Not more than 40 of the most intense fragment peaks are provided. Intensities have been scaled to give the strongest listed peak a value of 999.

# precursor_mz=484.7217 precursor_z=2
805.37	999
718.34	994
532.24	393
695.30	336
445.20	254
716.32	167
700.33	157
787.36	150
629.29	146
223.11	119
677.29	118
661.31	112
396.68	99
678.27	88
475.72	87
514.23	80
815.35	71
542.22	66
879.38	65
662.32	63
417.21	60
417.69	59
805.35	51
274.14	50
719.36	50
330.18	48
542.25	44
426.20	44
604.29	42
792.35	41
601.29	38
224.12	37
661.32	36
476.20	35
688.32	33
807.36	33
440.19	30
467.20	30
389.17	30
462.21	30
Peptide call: YSGGKSDPSA, very strong, 99%
Modified residues: none
Calculated monoisotopic mass: 967.4247 Da
Share of listed intensity explained: 67%
Cleavages seen: 9 of 9
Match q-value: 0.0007
From protein: Glutamate--cysteine ligase catalytic subunit (Gclc, P97494)
Position in protein: 628-637
Precursor neutral mass: 967.429 Da
Residues the ladder does not order: none
Fragment annotation: 223.11 (a2); 274.14 (y3); 330.18 (int SGGK); 389.17 (y4); 396.68 (b8++); 440.19 (b9++); 475.72 (prec-H2O++); 476.20 (y5); 604.29 (y6); 661.31 (y7); 677.29 (b7-H2O); 678.27 (b7-NH3); 695.30 (b7); 700.33 (y8-H2O); 718.34 (y8); 787.36 (y9-H2O); 792.35 (b8); 805.37 (y9); 879.38 (b9)

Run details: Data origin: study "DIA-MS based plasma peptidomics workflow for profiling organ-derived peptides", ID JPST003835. The sample originates from Mus musculus. Sample conditions: material: liver; extract: endogenous peptide extract. These peptides were analyzed without prior protease digestion. Instrument for these spectra: timsTOF HT.